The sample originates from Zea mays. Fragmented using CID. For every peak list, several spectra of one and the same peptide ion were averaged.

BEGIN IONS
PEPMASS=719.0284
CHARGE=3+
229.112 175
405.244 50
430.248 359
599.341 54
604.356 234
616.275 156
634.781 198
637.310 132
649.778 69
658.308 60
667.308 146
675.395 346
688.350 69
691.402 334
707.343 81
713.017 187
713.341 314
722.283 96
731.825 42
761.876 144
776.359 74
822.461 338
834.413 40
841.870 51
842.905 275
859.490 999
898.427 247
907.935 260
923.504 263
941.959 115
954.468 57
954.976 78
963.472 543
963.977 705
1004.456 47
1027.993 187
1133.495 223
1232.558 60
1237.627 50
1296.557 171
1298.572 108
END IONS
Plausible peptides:
1. VELQYFHEN(+0.98)ATFATVVGTK, probability 0.50
2. VELQ(+0.98)YFHENATFATVVGTK, probability 0.40
The fragments leave the site open.
Assigned peaks for the leading candidate:
- 229.112: b2
- 604.356: y6
- 616.275: b5-NH3
- 658.308: b11-H2O 2+
- 667.308: b11 2+
- 675.395: y7
- 688.350: y13 2+
- 713.017: prec-H2O 3+
- 713.341: prec-NH3 3+
- 731.825: b12-H2O 2+
- 761.876: y14 2+
- 776.359: b13 2+
- 822.461: y8
- 834.413: y15-H2O 2+
- 898.427: y16-H2O 2+
- 923.504: y9
- 954.468: b17 2+
- 954.976: y17-H2O 2+
- 963.977: y17 2+
- 1232.558: b10